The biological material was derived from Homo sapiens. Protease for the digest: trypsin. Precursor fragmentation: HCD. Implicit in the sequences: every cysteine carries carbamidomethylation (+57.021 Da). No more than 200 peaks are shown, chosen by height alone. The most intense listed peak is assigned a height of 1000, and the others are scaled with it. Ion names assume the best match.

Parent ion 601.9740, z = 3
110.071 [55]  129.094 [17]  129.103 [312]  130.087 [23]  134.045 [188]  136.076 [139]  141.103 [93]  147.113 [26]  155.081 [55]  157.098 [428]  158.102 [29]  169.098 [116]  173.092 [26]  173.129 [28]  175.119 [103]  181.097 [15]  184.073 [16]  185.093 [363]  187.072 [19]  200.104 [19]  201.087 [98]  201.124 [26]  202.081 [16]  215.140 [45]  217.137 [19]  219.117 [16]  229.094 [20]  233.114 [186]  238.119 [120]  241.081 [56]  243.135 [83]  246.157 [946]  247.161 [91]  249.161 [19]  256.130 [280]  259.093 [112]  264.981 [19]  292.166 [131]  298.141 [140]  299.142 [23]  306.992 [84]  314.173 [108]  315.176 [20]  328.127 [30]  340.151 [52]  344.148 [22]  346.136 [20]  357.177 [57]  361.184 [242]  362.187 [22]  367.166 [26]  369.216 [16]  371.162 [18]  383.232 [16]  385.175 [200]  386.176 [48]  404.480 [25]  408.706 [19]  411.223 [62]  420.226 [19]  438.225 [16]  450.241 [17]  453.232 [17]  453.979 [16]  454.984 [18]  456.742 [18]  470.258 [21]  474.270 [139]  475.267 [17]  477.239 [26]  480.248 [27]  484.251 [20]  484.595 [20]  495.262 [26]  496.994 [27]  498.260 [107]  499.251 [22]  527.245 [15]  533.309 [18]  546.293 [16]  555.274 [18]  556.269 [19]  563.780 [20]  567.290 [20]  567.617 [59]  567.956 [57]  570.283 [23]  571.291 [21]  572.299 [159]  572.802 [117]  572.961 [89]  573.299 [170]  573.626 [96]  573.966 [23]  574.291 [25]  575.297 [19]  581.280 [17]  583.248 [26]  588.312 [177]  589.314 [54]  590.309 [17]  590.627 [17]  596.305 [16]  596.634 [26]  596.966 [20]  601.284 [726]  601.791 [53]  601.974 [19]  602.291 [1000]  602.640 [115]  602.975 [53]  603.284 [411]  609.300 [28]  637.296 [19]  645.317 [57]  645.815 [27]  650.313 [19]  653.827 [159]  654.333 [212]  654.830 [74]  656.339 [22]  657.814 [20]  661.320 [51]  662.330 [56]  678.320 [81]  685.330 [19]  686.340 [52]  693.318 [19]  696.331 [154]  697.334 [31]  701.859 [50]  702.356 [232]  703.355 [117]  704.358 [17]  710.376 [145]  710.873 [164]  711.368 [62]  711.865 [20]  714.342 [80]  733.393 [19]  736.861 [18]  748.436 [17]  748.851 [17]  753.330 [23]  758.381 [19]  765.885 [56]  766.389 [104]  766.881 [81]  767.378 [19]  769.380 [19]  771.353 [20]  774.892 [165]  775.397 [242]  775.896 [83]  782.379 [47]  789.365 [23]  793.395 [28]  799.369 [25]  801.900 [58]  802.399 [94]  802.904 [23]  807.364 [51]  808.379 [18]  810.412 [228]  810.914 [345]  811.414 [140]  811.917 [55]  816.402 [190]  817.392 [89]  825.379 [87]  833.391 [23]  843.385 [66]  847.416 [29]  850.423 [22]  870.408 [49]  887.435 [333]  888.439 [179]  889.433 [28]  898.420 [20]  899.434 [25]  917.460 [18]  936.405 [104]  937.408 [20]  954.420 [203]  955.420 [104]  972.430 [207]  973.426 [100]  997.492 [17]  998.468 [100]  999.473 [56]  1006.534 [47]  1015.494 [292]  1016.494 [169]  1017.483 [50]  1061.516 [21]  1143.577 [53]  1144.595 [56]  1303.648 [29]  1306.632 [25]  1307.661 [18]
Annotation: 175.119 -> y1 | 246.157 -> y2 | 361.184 -> y3 | 181.097 -> y3^2 | 474.270 -> y4 | 588.312 -> y5 | 702.356 -> y6 | 816.402 -> y7 | 408.706 -> y7^2 | 887.435 -> y8 | 1015.494 -> y9 | 572.299 -> y10^2 | 653.827 -> y11^2 | 710.376 -> y12^2 | 774.892 -> y13^2 | 810.412 -> y14^2 | 572.961 -> y15^3 | 185.093 -> b2 | 256.130 -> b3 | 385.175 -> b4 | 498.260 -> b5 | 661.320 -> b6 | 685.330 -> y6-NH3 | 799.369 -> y7-NH3 | 870.408 -> y8-NH3 | 997.492 -> y9-H2O | 998.468 -> y9-NH3 | 563.780 -> y10-NH3^2 | 645.317 -> y11-NH3^2 | 701.859 -> y12-NH3^2 | 765.885 -> y13-H2O^2 | 801.900 -> y14-NH3^2 | 850.423 -> y15-NH3^2 | 238.119 -> b3-H2O | 367.166 -> b4-H2O | 480.248 -> b5-H2O | 157.098 -> a2 | 357.177 -> a4 | 601.974 -> parent^3 | 141.103 -> internal PA-CO | 169.098 -> internal PA | 173.092 -> internal AE-CO | 187.072 -> internal DA | 200.104 -> internal QA | 201.087 -> internal AE | 215.140 -> internal EL-CO | 229.094 -> internal NN | 243.135 -> internal EL | 292.166 -> internal YK | 298.141 -> internal PAE | 314.173 -> internal AEL | 411.223 -> internal PAEL | 420.226 -> internal YKQ | 477.239 -> internal AELY | 533.309 -> internal LYKQ | 574.291 -> internal PAELY | 136.076 -> Imm-Y | 158.102 -> a2 13C | 247.161 -> y2 13C | 299.142 -> internal PAE 13C | 315.176 -> internal AEL 13C | 362.187 -> y3 13C | 386.176 -> b4 13C | 572.802 -> y10^2 13C | 573.299 -> y15^3 13C | 575.297 -> internal PAELY 13C | 589.314 -> y5 13C | 645.815 -> y11-NH3^2 13C | 654.333 -> y11^2 13C | 654.830 -> y11^2 13C2 | 703.355 -> y6 13C | 704.358 -> y6 13C2 | 710.873 -> y12^2 13C | 711.368 -> y12^2 13C2 | 711.865 -> y12^2 13C3 | 766.389 -> y13-H2O^2 13C | 775.397 -> y13^2 13C | 775.896 -> y13^2 13C2 | 802.399 -> y14-NH3^2 13C | 802.904 -> y14-NH3^2 13C2 | 810.914 -> y14^2 13C | 811.414 -> y14^2 13C2 | 811.917 -> y14^2 13C3 | 888.439 -> y8 13C | 999.473 -> y9-NH3 13C | 1016.494 -> y9 13C
Proposed peptide: SPAELYKQANNNIDAR (high, 99%)
Calculated monoisotopic mass: 1802.8911 Da
Precursor error: +5.0 ppm
Bond coverage: 15 of 15
Protein match: Protocadherin alpha-C2 (PCDHAC2, Q9Y5I4)
Measured neutral mass: 1802.900 Da
Stretches of unproven order: none